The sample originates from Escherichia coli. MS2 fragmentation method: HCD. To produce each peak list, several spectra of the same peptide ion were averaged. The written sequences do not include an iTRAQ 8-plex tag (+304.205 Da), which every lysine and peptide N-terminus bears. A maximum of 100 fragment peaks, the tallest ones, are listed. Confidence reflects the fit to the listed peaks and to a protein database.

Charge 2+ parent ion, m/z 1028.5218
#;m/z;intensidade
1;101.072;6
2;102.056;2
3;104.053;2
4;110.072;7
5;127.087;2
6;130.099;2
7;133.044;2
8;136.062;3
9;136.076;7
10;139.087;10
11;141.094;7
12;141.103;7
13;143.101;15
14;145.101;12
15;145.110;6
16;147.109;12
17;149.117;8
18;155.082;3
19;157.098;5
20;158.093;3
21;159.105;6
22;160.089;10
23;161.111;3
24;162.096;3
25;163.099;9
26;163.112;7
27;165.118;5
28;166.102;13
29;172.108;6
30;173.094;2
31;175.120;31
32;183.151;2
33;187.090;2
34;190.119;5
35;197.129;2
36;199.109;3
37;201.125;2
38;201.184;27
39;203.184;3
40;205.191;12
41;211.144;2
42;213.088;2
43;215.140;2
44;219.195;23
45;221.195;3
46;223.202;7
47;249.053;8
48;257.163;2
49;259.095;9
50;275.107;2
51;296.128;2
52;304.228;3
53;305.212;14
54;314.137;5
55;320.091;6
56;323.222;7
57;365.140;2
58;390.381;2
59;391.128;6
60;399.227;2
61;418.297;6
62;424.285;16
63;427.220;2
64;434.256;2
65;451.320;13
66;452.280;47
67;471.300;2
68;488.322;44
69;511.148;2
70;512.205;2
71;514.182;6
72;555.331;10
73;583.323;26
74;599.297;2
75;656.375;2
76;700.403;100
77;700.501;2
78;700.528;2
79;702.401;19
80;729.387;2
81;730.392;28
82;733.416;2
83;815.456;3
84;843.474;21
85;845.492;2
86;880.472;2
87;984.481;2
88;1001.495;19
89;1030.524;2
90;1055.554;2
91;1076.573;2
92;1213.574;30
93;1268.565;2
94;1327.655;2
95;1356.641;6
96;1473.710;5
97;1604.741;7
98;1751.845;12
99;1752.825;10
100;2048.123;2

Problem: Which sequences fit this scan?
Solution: {"FMFLPDGEDPDTLVR": "99%"}

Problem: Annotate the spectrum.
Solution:
175.120 → y1
488.322 → y4
700.403 → y6
1001.495 → y9
1213.574 → y11
1473.710 → y13
1604.741 → y14
452.280 → b1
583.323 → b2
730.392 → b3
843.474 → b4
1055.554 → b6
1356.641 → b9
158.093 → y1-17
257.163 → y2-17
471.300 → y4-17
984.481 → y9-17
424.285 → a1
555.331 → a2
702.401 → a3
183.151 → internal LP-28
197.129 → internal TL-18
211.144 → internal LP
213.088 → internal PD
215.140 → internal TL
296.128 → internal PDT-18
314.137 → internal PDT
427.220 → internal PDTL
514.182 → internal PDGED
102.056 → immonium E
104.053 → immonium M
305.212 → cleaved tag

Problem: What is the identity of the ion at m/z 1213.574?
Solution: mz=1213.574; ion=y11; description=the last 11 residues (PDGEDPDTLVR), charge 1+

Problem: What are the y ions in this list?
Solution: y1, y4, y6, y9, y11, y13 and y14.

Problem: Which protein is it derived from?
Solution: DNA primase (dnaG, P0ABS5), residues 337 to 351.